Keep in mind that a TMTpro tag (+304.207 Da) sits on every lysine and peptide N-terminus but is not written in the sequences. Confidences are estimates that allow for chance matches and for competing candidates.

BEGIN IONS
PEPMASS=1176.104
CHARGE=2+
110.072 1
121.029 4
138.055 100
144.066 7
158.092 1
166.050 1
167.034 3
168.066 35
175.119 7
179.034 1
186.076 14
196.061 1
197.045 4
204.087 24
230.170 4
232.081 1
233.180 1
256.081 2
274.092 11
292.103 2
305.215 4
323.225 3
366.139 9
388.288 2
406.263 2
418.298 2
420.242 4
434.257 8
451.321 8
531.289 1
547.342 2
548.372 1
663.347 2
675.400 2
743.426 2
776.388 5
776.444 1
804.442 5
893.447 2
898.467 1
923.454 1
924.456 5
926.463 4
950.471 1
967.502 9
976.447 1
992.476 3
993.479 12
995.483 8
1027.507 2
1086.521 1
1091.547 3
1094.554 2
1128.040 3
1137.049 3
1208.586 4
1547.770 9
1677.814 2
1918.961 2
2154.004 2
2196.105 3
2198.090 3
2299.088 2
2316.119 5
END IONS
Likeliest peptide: EIQEPLESVEVNQETFR (0.90)
Modified residues: only the fixed ones
Chemical formula: C96[13C]7H164N24[15N]2O36
Bond coverage: 7 of 16
Organism: Homo sapiens
Neutral mass: 2350.193 Da
Residues whose order the peaks leave open: P5-E7, S8-E10, V11-F16
Explained peaks: 158.09 is y1-NH3, 175.12 is y1, 305.22 is cleaved tag, 406.26 is a1, 434.26 is b1, 547.34 is b2, 675.40 is b3, 776.44 is a4, 804.44 is b4, 893.45 is y7, 950.47 is y16-H2O^2, 1208.59 is y10, 1547.77 is y13

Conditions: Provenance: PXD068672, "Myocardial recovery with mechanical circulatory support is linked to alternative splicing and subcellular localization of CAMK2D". Organism: Homo sapiens. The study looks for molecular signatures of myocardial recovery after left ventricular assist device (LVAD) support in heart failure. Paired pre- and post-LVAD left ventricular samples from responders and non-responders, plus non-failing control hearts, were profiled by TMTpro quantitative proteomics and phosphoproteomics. Sample details: material: left ventricular myocardium. Peptides were generated by digestion with trypsin. MS/MS acquired on Q Exactive HF-X. Fragments with a clear isotope pattern were recalculated as singly charged ions.